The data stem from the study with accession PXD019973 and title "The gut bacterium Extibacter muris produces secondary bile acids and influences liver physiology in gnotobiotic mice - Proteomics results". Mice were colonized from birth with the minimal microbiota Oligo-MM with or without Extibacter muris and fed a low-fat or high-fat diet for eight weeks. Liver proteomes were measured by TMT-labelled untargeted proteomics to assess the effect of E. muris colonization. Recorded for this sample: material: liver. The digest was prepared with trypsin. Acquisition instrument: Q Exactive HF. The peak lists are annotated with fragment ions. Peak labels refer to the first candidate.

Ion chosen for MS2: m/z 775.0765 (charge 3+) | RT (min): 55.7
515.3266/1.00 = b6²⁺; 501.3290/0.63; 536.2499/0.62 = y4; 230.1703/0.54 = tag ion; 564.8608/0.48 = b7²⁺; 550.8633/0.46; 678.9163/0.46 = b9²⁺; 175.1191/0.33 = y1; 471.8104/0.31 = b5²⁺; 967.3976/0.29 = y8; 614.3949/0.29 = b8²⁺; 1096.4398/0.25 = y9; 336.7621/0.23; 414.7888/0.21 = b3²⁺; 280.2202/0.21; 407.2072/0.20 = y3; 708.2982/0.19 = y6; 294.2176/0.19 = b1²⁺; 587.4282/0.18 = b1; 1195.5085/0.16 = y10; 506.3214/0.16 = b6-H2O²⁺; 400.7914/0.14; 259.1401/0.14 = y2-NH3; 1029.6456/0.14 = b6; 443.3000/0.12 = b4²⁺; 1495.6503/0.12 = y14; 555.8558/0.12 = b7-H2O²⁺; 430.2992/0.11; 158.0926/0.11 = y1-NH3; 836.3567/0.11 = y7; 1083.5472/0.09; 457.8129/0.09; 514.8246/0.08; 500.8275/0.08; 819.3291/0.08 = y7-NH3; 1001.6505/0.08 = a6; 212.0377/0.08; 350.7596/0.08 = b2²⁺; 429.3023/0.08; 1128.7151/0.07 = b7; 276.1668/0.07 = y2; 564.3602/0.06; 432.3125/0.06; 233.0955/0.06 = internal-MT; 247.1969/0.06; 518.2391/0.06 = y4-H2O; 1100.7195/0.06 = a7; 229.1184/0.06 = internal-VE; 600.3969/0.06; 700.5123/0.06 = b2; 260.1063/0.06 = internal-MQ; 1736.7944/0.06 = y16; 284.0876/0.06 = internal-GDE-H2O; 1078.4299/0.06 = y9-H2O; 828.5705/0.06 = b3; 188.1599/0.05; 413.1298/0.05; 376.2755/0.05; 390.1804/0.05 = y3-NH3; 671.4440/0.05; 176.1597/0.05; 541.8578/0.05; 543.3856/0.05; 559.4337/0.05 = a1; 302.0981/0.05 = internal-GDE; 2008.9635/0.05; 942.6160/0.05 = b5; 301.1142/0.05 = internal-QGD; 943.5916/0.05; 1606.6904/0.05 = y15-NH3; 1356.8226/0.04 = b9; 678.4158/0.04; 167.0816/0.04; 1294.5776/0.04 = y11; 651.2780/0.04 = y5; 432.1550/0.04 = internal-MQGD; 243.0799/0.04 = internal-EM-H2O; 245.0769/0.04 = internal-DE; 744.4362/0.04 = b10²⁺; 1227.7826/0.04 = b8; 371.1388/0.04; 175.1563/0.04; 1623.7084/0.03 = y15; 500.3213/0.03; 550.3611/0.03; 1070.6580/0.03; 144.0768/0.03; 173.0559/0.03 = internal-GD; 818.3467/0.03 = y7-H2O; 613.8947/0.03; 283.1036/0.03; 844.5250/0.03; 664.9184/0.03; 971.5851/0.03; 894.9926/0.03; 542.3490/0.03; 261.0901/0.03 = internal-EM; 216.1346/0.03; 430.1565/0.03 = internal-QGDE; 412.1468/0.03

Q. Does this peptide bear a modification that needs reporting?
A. Yes. Mods: a TMT 6/10/11-plex tag on the N-terminus and a TMT 6/10/11-plex tag on K1.

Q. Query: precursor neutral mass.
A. By the relation M = (m/z − 1.00728) × 3, M is 2322.208 Da.

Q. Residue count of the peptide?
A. A total of 17 residues.

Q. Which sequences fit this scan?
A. [TMT6plex]-K[TMT6plex]IQGGSVVEMQGDEMTR
Reliability: 0.99

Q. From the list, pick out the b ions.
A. b1, b2, b3, b4, b5, b6, b7, b8, b9 and b10.

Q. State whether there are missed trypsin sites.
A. Uncut after K1; total 1.

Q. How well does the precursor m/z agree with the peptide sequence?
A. The theoretical value, m/z 775.0765, yields a relative error of 0.0 ppm.